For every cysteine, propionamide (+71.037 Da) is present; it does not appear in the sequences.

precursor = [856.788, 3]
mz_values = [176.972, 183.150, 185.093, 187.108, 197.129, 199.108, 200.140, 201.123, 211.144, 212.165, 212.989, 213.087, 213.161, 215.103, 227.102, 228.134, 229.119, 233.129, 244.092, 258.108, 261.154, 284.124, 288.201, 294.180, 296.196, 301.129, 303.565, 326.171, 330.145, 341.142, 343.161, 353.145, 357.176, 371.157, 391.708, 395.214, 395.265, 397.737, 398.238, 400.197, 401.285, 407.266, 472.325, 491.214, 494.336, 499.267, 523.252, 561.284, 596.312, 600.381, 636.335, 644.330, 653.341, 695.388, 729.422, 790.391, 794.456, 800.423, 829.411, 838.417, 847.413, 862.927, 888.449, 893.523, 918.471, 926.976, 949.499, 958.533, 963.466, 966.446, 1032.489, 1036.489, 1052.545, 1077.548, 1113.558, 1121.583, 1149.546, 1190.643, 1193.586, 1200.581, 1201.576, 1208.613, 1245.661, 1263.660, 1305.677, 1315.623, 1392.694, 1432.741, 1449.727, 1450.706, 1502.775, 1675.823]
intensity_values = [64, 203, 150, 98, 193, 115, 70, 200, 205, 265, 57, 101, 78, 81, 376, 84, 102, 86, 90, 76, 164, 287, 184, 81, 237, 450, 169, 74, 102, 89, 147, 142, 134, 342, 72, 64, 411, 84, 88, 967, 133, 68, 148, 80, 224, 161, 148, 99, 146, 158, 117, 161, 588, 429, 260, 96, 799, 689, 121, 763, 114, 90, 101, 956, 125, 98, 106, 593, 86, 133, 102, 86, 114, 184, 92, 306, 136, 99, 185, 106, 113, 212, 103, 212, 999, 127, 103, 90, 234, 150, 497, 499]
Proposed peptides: {"YHVPVVVVPEGSPSYTQEQAILR": 0.99}
Modifications: none | Calculated monoisotopic mass: 2567.3384 Da | Intensity explained: 62% | Backbone bonds with an ion: 17 of 22 | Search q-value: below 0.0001 | From protein: Dolichyl-diphosphooligosaccharide--protein glycosyltransferase subunit 2 (RPN2, Q3SZI6) | Position in protein: 267-289 | Stretches of unproven order: Y1-H2, P4-V5, P9-E10, T16-Q17, L22-R23
What each peak is: 288.20 [y(2)+]; 401.29 [y(3)+]; 472.33 [y(4)+]; 600.38 [y(5)+]; 729.42 [y(6)+]; 958.53 [y(8)+]; 1121.58 [y(9)+]; 1208.61 [y(10)+]; 1305.68 [y(11)+]; 653.34 [y(11)++]; 1392.69 [y(12)+]; 1449.73 [y(13)+]; 1675.82 [y(15)+]; 838.42 [y(15)++]; 301.13 [b(2)+]; 400.20 [b(3)+]; 596.31 [b(5)+]; 695.39 [b(6)+]; 794.46 [b(7)+]; 397.74 [b(7)++]; 893.52 [b(8)+]; 1263.66 [b(12)+]; 644.33 [y(11)-H2O++]; 829.41 [y(15)-H2O++]; 1245.66 [b(12)-H2O+]; 185.09 [internal SP]; 197.13 [internal VP]; 199.11 [internal PE-CO]; 227.10 [internal PE]; 258.11 [internal QE]; 284.12 [internal PEG]; 296.20 [internal VPV]; 326.17 [internal VPE]; 371.16 [internal PEGS]; 395.27 [internal VPVV]; 494.34 [internal PVVVV]

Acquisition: Source species: Bos taurus. Experimental condition: strain: German Holstein; material: kidney cortex and medulla; medium: total mixed ration, 15% crude protein. Digestion enzyme: trypsin. Measurements were performed with Q Exactive HF as the instrument.